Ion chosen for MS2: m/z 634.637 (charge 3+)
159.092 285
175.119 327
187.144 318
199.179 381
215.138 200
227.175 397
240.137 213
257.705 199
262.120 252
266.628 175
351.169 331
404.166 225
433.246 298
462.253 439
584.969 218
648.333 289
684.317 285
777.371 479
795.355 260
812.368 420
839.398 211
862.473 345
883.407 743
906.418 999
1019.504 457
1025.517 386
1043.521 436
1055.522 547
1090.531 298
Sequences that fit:
- LGDHFNQAIEEWSVEK [0.90]
PTMs: none
Calculated mass: 1900.8955 Da
Explained intensity: 50%
Backbone bonds with an ion: 7 of 15
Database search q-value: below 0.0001
Source protein: Transient receptor potential cation channel subfamily M member 7 (TRPM7, Q96QT4)
Taxon: Homo sapiens
Fragment ions: 462.253 (y4); 648.333 (y5 +W); 777.371 (y6 +E); 906.418 (y7 +E); 1019.504 (y8 +I); 1090.531 (y9 +A); 684.317 (b6); 812.368 (b7 +Q); 883.407 (b8 +A); 795.355 (b7-NH3); 262.120 (int FN); 159.092 (W immonium)

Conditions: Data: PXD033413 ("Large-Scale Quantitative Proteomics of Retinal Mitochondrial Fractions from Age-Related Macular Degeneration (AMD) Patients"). The specimen is from Homo sapiens. Digestion enzyme: trypsin. MS/MS acquired on Orbitrap Fusion Lumos.